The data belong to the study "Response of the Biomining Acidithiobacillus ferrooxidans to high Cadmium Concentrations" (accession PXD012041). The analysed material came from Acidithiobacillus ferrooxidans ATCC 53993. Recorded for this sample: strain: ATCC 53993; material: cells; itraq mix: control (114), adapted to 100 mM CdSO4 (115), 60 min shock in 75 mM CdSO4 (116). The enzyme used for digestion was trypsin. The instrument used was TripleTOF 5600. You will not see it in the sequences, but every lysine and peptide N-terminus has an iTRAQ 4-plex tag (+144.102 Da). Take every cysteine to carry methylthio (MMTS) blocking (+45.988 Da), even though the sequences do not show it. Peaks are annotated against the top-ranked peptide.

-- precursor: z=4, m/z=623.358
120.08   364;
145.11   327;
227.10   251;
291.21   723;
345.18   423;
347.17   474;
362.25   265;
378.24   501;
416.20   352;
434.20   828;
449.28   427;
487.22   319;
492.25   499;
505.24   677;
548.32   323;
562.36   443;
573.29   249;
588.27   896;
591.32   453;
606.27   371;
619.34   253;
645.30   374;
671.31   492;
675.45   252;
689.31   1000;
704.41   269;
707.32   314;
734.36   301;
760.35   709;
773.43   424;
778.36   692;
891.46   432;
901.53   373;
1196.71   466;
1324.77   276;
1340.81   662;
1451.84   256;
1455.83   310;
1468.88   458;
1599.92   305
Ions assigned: y1 = 291.21; y2 = 378.24; y3 = 449.28; y4 = 562.36; y5 = 675.45; y7 = 901.53; y11 = 1340.81; y12 = 1468.88; y13 = 1599.92; b2 = 347.17; b3 = 434.20; b4 = 505.24; b5 = 606.27; b6 = 707.32; b7 = 778.36; b8 = 891.46; y12-17 = 1451.84; b3-18 = 416.20; b4-18 = 487.22; b5-18 = 588.27; b6-18 = 689.31; b7-18 = 760.35
Call: SDSATTALMQGLLRPELLASK
Chance of being right: 0.90
Elemental formula: C102[13C]6H188N28[15N]2O34S | Calculated monoisotopic mass: 2489.3767 Da | Explained intensity: 64% | Bond coverage: 15 of 20 | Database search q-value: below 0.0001 | Protein match: Histidinol-phosphate aminotransferase (hisC-1, B7JA15) | Position in protein: 2-22 | Taxon: Acidithiobacillus ferrooxidans | Observed mass: 2489.403 Da